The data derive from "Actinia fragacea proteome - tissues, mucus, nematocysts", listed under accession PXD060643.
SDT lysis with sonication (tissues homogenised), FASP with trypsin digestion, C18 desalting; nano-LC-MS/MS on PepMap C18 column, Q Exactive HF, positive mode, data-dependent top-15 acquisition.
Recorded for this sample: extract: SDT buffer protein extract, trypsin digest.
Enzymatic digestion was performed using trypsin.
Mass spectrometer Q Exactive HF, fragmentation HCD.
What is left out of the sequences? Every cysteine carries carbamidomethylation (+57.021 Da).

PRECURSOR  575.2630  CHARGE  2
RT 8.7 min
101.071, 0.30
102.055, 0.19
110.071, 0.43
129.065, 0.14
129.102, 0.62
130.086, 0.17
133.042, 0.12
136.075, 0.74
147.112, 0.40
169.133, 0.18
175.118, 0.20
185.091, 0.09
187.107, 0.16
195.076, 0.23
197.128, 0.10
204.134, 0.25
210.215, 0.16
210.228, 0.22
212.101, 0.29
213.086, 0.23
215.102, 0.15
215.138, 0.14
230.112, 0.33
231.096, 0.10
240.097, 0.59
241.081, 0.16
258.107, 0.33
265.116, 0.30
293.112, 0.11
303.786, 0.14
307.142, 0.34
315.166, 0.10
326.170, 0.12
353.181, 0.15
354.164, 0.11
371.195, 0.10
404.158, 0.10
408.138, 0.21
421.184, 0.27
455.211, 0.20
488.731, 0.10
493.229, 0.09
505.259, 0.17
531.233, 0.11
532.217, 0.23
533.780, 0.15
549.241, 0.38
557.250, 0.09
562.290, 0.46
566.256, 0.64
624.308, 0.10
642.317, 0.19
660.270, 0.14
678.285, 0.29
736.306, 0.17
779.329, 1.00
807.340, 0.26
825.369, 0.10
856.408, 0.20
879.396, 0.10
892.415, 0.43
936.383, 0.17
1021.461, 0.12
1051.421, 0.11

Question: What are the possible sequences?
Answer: QEITEQNCK - 0.99

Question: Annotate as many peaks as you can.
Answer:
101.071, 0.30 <a(1)>
102.055, 0.19 <Imm-E>
110.071, 0.43 <?>
129.065, 0.14 <?>
129.102, 0.62 <y(1)-H2O>
130.086, 0.17 <y(1)-NH3>
133.042, 0.12 <Imm-C(cam)>
136.075, 0.74 <?>
147.112, 0.40 <y(1)>
169.133, 0.18 <?>
175.118, 0.20 <?>
185.091, 0.09 <?>
187.107, 0.16 <?>
195.076, 0.23 <?>
197.128, 0.10 <internal IT-H2O>
204.134, 0.25 <?>
210.215, 0.16 <?>
210.228, 0.22 <?>
212.101, 0.29 <?>
213.086, 0.23 <internal TE-H2O>
215.102, 0.15 <?>
215.138, 0.14 <internal IT>
230.112, 0.33 <a(2)>
231.096, 0.10 <internal TE>
240.097, 0.59 <b(2)-H2O>
241.081, 0.16 <b(2)-NH3>
258.107, 0.33 <b(2)>
265.116, 0.30 <?>
293.112, 0.11 <?>
303.786, 0.14 <?>
307.142, 0.34 <y(2)>
315.166, 0.10 <?>
326.170, 0.12 <?>
353.181, 0.15 <b(3)-H2O>
354.164, 0.11 <b(3)-NH3>
371.195, 0.10 <b(3)>
404.158, 0.10 <y(3)-NH3>
408.138, 0.21 <?>
421.184, 0.27 <y(3)>
455.211, 0.20 <b(4)-NH3>
488.731, 0.10 <?>
493.229, 0.09 <?>
505.259, 0.17 <?>
531.233, 0.11 <y(4)-H2O>
532.217, 0.23 <y(4)-NH3>
533.780, 0.15 <?>
549.241, 0.38 <y(4)>
557.250, 0.09 <?>
562.290, 0.46 <?>
566.256, 0.64 <precursor-H2O^2+>
624.308, 0.10 <?>
642.317, 0.19 <?>
660.270, 0.14 <y(5)-H2O>
678.285, 0.29 <y(5)>
736.306, 0.17 <?>
779.329, 1.00 <y(6)>
807.340, 0.26 <?>
825.369, 0.10 <b(7)-H2O>
856.408, 0.20 <?>
879.396, 0.10 <?>
892.415, 0.43 <y(7)>
936.383, 0.17 <?>
1021.461, 0.12 <y(8)>
1051.421, 0.11 <?>

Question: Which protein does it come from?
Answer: Centrosomal protein of 164 kDa-like (LOC116293618, A0A6P8HMI9, Actinia tenebrosa), residues 183 to 191.